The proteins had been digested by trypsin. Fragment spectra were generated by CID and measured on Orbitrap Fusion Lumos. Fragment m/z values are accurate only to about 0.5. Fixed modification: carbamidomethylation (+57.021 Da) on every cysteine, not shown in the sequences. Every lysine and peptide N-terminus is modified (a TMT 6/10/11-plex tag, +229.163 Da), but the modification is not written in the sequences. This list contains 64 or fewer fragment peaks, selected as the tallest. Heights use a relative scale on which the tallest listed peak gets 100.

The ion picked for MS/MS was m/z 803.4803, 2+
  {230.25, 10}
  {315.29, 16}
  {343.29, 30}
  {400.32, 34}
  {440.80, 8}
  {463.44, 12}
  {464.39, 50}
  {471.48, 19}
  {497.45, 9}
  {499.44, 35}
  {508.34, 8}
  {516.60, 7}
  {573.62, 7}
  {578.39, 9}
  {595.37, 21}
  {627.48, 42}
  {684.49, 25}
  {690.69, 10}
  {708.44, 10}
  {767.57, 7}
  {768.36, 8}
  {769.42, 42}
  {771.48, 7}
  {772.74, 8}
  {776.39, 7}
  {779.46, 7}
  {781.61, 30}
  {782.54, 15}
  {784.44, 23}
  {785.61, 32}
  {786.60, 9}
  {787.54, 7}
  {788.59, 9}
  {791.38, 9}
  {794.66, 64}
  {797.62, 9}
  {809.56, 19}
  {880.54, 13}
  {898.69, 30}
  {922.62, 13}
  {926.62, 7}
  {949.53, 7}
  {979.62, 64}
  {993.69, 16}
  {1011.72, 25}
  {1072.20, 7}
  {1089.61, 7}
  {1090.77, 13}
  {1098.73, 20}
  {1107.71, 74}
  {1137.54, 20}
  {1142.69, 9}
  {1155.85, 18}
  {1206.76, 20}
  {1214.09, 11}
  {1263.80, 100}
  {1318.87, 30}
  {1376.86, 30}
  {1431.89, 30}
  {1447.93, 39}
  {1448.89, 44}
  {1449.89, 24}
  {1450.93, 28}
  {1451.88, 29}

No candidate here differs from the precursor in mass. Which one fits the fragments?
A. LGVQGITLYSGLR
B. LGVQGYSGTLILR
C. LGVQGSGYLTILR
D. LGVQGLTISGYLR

The peptide is LGVQGLTISGYLR (D). Counting the matched b and y ions gives 18 for A, 12 for B, 13 for C and 21 for D.

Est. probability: 0.99
Explained peaks:
y4: 508.34
y5: 595.37
y6: 708.44
y7: 809.56
y8: 922.62
y9: 979.62
y10: 1107.71
y11: 1206.76
y12: 1263.80
b1: 343.29
b2: 400.32
b3: 499.44
b4: 627.48
b5: 684.49
b6: 797.62
b7: 898.69
b8: 1011.72
b9: 1098.73
b10: 1155.85
b11: 1318.87
b12: 1431.89
y5-NH3: 578.39
y10-H2O: 1089.61
b6-H2O: 779.46
b7-H2O: 880.54
b8-H2O: 993.69
a1: 315.29
a3: 471.48
prec-H2O++: 794.66